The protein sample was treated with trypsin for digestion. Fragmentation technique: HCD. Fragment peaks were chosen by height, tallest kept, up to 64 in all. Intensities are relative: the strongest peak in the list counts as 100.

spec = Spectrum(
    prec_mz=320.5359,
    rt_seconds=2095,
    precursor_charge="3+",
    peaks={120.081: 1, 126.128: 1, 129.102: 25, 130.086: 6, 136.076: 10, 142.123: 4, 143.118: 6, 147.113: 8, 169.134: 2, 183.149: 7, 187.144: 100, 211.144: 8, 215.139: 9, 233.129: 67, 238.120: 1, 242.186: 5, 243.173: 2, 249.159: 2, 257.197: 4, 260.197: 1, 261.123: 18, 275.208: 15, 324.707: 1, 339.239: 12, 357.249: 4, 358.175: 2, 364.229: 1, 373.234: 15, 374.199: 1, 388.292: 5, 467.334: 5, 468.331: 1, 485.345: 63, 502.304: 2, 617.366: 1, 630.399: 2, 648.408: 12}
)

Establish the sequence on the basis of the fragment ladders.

Neutral precursor mass: 958.586 Da, from m/z 320.5359 at charge 3+.

y ladder (C-terminus first), start = water + proton (19.018):
y1 147.113: +128.095 = K
y2 275.208: +128.095 = K
y3 388.292: +113.084 = L/I
y4 485.345: +97.053 = P
y5 648.408: +163.063 = Y
Subtract the last y ion from the whole peptide (MH+): 311.19 = a gap that this step does not resolve

What the steps support is [gap 311.19]YPLKK; they leave the rest open. Leu and Ile weigh the same, so both are written L.

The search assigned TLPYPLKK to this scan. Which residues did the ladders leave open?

311.19 = TLP (calculated 311.185)
Whole peptide: calculated 958.585 Da, measured 958.586.

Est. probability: 0.99
Labelled peaks:
147.113 → y1 +K
275.208 → y2 +K
388.292 → y3 +L
485.345 → y4 +P
243.173 → y4++
648.408 → y5 +Y
324.707 → y5++
373.234 → y6++ +P
249.159 → y6+++
215.139 → b2 +TL
129.102 → y1-H2O
130.086 → y1-NH3
257.197 → y2-H2O
467.334 → y4-H2O
187.144 → a2
183.149 → LP-CO internal
211.144 → LP internal
233.129 → PY-CO internal
242.186 → LK internal
261.123 → PY internal
339.239 → PLK internal
358.175 → PYP internal
502.304 → YPLK internal
136.076 → imm(Y)